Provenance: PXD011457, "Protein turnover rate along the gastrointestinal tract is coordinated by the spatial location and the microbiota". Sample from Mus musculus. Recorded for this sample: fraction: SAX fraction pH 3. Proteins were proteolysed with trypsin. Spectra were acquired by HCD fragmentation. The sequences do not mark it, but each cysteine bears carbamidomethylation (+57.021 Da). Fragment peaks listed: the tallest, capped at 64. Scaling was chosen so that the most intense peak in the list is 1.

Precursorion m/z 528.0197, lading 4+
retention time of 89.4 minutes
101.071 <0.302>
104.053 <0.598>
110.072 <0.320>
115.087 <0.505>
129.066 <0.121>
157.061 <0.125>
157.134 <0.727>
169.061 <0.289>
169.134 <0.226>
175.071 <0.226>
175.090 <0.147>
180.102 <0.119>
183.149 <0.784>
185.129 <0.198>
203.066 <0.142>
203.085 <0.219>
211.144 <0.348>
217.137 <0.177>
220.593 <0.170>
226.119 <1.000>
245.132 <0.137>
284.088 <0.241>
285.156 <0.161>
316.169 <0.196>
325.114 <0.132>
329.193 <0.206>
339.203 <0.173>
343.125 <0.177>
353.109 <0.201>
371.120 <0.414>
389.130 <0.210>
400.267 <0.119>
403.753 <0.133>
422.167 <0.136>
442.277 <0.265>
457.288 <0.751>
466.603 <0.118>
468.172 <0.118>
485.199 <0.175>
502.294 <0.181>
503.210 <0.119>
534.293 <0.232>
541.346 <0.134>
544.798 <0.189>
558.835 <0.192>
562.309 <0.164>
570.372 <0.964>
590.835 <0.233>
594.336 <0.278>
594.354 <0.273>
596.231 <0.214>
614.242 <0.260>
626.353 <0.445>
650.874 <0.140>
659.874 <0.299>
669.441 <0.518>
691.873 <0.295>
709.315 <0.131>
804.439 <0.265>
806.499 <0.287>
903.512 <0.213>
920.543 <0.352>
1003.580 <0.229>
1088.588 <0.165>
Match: EGDSPQLMAIM[Oxidation]NHVLGPRK
Assignment confidence: 99%
Precursor mass error: -0.5 ppm | Matched intensity: 69% | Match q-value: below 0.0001 | Organism: Mus musculus | Neutral mass: 2108.050 Da | Stretches of unproven order: E1-S4, P5-Q6, P17-K19
Fragment matches:
y3	400.267
y4	457.288
y5	570.372
y6	669.441
y7	806.499
y7++	403.753
y8	920.543
y9++	534.293
y10++	590.835
y11++	626.353
y12++	691.873
b4	389.130
b6	614.242
y8-NH3	903.512
y9-CH4SO	1003.580
y9-CH4SO++	502.294
y10-CH4SO++	558.835
y11-CH4SO++	594.354
y12-CH4SO++	659.874
b2-H2O	169.061
b3-H2O	284.088
b4-H2O	371.120
b5-H2O	468.172
b6-H2O	596.231
b7-H2O	709.315
AI-CO internal	157.134
DS-CO internal	175.071
MA-CO internal	175.090
AI internal	185.129
DS internal	203.066
MA internal	203.085
LM-CO internal	217.137
PQ internal	226.119
LM internal	245.132
LMA internal	316.169
PQL internal	339.203
imm. Q	101.071
imm. M	104.053
imm. H	110.072